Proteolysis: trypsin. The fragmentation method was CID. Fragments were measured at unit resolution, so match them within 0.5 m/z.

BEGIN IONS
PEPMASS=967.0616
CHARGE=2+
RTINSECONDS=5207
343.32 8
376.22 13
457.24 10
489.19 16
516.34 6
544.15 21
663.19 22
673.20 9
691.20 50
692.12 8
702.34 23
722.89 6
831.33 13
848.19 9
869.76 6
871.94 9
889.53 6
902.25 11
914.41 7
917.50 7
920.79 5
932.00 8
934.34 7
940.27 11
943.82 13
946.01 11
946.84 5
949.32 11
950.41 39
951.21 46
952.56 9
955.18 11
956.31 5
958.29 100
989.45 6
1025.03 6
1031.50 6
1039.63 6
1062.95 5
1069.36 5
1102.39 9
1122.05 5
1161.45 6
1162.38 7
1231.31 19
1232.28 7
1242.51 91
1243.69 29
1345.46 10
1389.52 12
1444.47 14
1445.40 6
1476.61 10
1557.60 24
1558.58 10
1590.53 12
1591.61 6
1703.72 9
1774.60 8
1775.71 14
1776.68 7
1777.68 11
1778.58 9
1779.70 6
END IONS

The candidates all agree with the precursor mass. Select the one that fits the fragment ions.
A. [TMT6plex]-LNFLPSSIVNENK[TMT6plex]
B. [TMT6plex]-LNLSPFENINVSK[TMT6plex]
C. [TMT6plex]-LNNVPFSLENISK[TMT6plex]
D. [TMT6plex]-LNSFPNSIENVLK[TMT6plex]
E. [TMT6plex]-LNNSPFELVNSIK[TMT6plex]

Choice D ([TMT6plex]-LNSFPNSIENVLK[TMT6plex]). Totals of matched b and y ions: 8 for A, 7 for B, 8 for C, 21 for D and 12 for E.

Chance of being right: 99%
Ions assigned: 376.22 y_1, 457.24 b_2, 489.19 y_2, 544.15 b_3, 663.19 a_4, 673.20 b_4-H2O, 691.20 b_4, 692.12 b_4 M+1, 702.34 y_4, 831.33 y_5, 902.25 b_6, 958.29 precursor-H2O++, 989.45 b_7, 1031.50 y_7, 1102.39 b_8, 1231.31 b_9, 1232.28 b_9 M+1, 1242.51 y_9, 1243.69 y_9 M+1, 1345.46 b_10, 1389.52 y_10, 1444.47 b_11, 1445.40 b_11 M+1, 1476.61 y_11, 1557.60 b_12, 1558.58 b_12 M+1, 1590.53 y_12, 1591.61 y_12 M+1